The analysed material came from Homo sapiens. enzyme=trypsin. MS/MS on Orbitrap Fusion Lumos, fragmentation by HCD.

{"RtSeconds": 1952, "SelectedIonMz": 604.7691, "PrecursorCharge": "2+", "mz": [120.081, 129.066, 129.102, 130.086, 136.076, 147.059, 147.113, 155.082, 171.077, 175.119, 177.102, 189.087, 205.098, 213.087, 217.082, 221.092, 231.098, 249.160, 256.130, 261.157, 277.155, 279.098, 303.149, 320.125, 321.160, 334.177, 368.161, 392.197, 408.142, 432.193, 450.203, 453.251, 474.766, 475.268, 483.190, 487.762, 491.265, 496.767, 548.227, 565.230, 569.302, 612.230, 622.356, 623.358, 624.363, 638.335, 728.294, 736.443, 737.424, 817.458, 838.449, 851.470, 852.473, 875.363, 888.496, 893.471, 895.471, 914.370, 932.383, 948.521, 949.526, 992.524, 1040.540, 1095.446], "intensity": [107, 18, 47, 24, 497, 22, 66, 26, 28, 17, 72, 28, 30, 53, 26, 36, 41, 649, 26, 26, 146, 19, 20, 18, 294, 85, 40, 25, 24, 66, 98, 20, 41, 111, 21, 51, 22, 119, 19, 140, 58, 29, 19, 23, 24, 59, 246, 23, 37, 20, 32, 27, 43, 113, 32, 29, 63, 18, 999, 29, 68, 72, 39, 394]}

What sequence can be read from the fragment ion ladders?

From precursor m/z 604.7691 and charge 2+, the neutral mass comes to 1207.524 Da.

y ladder, read from the C-terminal end, beginning with water plus a proton (19.018):
y1 147.113: +128.095 = K
y? 321.160: +174.047 = tentatively S + S
y? 450.203: +129.043 = E
y? 565.230: +115.027 = D
y? 728.294: +163.064 = Y
y? 875.363: +147.069 = F
y? 932.383: +57.020 = G
y? 1095.446: +163.063 = Y
From the last y ion to the intact peptide (MH+): 113.08 = L/I

We read the b series from the N-terminus, starting from a proton (1.007):
b2 277.155: +276.148 = a gap that may be L/I + Y (this step gives no order)
b3 334.177: +57.022 = G

What the steps support is LYGFYDE[gap 174.047]K; they leave the rest open. L is written for L/I.

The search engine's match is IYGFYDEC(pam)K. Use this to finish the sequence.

C(pam) weighs 174.046, for the gap of 174.047.
Peptide mass: 1207.522 Da (calculated).

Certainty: fairly high
Explained peaks:
147.11 y1+
321.16 y2+
450.20 y3+
565.23 y4+
728.29 y5+
875.36 y6+
932.38 y7+
1095.45 y8+
548.23 y8++
277.16 b2+
334.18 b3+
129.10 y1-H2O+
130.09 y1-NH3+
303.15 y2-H2O+
432.19 y3-H2O+
914.37 y7-H2O+
249.16 a2+
177.10 internal-GF-CO
205.10 internal-GF
221.09 internal-YG
279.10 internal-YD
368.16 internal-YGF
408.14 internal-YDE
483.19 internal-GFYD
120.08 immonium F
136.08 immonium Y